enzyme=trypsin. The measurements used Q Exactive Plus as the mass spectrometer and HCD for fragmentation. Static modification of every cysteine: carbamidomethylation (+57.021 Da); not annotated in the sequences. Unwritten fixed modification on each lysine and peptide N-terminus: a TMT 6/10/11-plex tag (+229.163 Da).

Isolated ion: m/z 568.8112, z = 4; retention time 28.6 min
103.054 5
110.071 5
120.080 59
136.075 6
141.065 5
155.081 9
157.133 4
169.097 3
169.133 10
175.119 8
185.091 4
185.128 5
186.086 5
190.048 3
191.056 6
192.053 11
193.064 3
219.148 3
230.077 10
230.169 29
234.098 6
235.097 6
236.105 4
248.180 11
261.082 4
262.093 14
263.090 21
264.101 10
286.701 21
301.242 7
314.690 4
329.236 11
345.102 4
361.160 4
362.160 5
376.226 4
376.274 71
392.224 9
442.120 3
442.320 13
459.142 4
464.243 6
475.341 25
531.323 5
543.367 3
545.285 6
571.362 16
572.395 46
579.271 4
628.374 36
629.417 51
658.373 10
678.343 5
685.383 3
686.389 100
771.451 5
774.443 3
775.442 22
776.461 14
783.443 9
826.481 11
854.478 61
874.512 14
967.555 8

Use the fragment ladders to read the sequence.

The precursor appears at m/z 568.8112 with charge 4+; its neutral mass is 2271.216 Da.

y fragments, read from the C-terminus, starting with one water and one proton (19.018):
y1 376.274: +357.256 = K(+229.16)
y2 475.341: +99.067 = V
y3 572.395: +97.054 = P
y4 629.417: +57.022 = G
Last y ion to whole peptide (MH+): 1642.81 = an unread stretch

b-ion ladder, read starting at the N-terminus, from a single proton (1.007):
b1 329.236: +328.229 = V with the terminal +229.16
b2 442.320: +113.084 = L/I
b3 571.362: +129.042 = E
b4 686.389: +115.027 = D
b5 783.443: +97.054 = P
b6 854.478: +71.035 = A
b7 967.555: +113.077 = L/I

Between the cleavages of b 967.555 and y 629.417, by the precursor mass: 676.26 = an unread stretch

These steps get as far as VLEDPAL<676.26>GPVK, leaving the gaps open. L is written for L/I.

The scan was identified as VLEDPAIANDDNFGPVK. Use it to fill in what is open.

676.26 = ANDDNF (calculated 676.245)
Peptide mass: 2271.215 Da (calculated).

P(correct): 0.99
Ion assignments: 376.274 is y1, 475.341 is y2, 572.395 is y3, 286.701 is y3(2+), 629.417 is y4, 329.236 is b1, 442.320 is b2, 571.362 is b3, 686.389 is b4, 783.443 is b5, 854.478 is b6, 967.555 is b7, 301.242 is a1, 543.367 is a3, 826.481 is a6, 155.081 is internal-GP, 157.133 is internal-AI-CO, 169.097 is internal-PA, 185.128 is internal-AI, 186.086 is internal-AN, 230.077 is internal-ND, 345.102 is internal-NDD, 459.142 is internal-NDDN, 120.080 is immonium F, 230.169 is intact tag